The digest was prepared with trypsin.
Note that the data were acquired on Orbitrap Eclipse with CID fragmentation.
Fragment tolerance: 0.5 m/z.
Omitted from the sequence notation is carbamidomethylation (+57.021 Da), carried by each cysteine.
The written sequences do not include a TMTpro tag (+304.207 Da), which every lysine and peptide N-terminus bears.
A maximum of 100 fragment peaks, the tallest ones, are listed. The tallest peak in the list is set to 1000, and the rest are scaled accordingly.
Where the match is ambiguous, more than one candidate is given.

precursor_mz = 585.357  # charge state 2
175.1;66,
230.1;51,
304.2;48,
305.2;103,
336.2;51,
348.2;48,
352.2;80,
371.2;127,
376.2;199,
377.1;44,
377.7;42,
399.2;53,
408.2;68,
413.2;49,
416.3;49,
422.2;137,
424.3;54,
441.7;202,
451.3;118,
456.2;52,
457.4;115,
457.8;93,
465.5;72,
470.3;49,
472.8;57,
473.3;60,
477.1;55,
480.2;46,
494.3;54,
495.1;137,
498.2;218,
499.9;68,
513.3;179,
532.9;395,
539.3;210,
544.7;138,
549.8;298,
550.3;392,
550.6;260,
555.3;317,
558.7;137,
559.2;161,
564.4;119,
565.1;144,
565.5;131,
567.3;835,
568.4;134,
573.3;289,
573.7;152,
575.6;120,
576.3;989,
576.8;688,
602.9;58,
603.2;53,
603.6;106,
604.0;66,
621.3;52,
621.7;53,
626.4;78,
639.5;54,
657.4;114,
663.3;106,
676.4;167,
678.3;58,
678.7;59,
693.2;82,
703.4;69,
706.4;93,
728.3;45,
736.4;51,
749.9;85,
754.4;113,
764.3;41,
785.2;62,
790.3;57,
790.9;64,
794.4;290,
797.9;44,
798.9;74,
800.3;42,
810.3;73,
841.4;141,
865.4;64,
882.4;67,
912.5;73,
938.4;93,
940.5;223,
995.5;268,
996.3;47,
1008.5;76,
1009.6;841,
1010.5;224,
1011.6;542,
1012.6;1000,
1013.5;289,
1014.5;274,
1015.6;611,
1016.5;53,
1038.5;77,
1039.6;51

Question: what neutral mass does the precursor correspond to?
It is 1168.699 Da, since (m/z − 1.00728) × 2 gives that value.

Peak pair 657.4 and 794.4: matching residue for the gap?
The gap is 137.0, which matches histidine (H), residue mass 137.1.

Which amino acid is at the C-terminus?
Residue: arginine (R).

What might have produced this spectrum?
{"AHLQQLR": "98%"}

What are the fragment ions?
175.1 (y1), 416.3 (y3), 657.4 (y5), 794.4 (y6), 376.2 (b1), 513.3 (b2), 626.4 (b3), 754.4 (b4), 882.4 (b5), 995.5 (b6), 399.2 (y3-NH3), 495.1 (b2-H2O), 736.4 (b4-H2O), 348.2 (a1), 576.3 (precursor-H2O++), 377.1 (b1 iso1)

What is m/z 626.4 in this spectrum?
You are looking at b3 at m/z 626.4, which corresponds to the first 3 residues (AHL), charge 1+.

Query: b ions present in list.
b1, b2, b3, b4, b5 and b6.

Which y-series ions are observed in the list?
y1, y3, y5 and y6.